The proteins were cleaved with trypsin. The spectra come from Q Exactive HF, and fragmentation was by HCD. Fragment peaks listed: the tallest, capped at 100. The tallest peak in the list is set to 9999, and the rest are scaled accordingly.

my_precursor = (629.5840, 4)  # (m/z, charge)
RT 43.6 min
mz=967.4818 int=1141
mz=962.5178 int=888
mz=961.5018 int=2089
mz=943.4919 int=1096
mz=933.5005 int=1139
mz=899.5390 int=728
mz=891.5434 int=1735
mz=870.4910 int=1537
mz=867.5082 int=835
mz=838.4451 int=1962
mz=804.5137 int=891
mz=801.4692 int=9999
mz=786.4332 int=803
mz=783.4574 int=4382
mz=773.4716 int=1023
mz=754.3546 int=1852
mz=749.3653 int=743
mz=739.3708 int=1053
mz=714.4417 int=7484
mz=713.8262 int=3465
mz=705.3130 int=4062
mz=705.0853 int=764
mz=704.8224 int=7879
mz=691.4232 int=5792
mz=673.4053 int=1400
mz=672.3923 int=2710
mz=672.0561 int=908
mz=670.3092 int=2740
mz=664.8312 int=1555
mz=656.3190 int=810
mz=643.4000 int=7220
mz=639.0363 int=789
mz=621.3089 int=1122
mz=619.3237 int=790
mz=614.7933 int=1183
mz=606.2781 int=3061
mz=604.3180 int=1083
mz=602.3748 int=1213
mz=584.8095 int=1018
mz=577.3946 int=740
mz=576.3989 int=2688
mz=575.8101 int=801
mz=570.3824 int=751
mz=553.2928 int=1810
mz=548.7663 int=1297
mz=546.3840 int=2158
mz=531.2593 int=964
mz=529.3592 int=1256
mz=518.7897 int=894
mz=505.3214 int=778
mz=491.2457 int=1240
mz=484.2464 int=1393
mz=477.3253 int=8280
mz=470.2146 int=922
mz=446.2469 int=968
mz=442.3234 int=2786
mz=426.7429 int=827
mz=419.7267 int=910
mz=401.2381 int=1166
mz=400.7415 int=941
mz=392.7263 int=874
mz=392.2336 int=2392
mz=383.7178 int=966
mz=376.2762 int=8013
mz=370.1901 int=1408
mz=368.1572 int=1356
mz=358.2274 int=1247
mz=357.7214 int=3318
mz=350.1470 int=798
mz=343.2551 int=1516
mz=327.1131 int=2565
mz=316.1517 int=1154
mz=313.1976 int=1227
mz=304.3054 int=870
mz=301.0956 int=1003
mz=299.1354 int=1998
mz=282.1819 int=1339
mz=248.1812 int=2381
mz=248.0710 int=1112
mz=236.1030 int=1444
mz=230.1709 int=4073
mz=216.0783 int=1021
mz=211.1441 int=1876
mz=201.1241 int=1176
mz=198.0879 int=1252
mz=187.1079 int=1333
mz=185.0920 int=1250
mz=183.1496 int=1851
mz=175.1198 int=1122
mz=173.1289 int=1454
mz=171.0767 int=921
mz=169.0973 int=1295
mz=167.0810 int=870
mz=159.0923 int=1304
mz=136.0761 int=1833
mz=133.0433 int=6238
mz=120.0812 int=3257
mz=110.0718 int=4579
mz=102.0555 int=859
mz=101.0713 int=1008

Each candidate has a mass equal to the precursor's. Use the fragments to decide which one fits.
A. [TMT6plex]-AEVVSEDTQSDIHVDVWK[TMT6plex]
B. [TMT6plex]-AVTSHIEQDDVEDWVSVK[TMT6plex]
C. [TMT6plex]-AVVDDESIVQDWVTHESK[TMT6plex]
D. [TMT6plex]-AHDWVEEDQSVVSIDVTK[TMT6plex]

Option D: [TMT6plex]-AHDWVEEDQSVVSIDVTK[TMT6plex]. Totals of matched b and y ions: 1 for A, 1 for B, 2 for C and 17 for D.

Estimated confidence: 99%
Ions assigned:
imm Q 101.0713
imm E 102.0555
imm H 110.0718
imm W 159.0923
whole tag 230.1709
int SID 316.1517
b4^2 370.1901
y1 376.2762
b5^2 419.7267
y2 477.3253
b6^2 484.2464
b7^2 548.7663
b3 553.2928
y3 576.3989
b8^2 606.2781
b9^2 670.3092
y4-18 673.4053
y4 691.4232
b10-18^2 704.8224
b10-17^2 705.3130
b10^2 713.8262
b4 739.3708
b11-18^2 754.3546
y5 804.5137
b5 838.4451
y6 891.5434
b6 967.4818